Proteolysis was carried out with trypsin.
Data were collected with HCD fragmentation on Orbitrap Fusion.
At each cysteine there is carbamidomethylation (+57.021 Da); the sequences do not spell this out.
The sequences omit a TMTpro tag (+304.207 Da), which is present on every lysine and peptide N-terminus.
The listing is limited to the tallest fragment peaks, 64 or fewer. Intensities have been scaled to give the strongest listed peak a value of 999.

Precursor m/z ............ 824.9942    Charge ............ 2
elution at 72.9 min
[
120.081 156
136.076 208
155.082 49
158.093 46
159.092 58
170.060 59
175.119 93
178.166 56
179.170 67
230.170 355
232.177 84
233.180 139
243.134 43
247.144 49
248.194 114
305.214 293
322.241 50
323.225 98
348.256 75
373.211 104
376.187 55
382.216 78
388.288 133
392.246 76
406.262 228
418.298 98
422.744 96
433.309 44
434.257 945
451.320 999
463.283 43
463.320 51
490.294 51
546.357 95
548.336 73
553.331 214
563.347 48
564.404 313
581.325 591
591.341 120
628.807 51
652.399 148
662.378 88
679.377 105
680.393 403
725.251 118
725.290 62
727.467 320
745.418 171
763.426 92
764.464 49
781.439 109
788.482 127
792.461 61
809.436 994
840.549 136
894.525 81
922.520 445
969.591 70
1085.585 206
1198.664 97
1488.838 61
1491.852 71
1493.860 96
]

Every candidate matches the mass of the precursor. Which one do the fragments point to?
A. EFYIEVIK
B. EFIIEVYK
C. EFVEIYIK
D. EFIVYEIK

C fits best.

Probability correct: 99%
Peak assignments:
120.081 imm F
136.076 imm Y
243.134 int(EI)
247.144 int(FV)
305.214 cleaved tag
376.187 int(FVE)
406.262 a1
433.309 y1-H2O
434.257 b1
451.320 y1
553.331 a2
564.404 y2
581.325 b2
652.399 a3
662.378 b3-H2O
680.393 b3
727.467 y3
781.439 a4
809.436 b4
840.549 y4
894.525 a5
922.520 b5
969.591 y5
1085.585 b6
1198.664 b7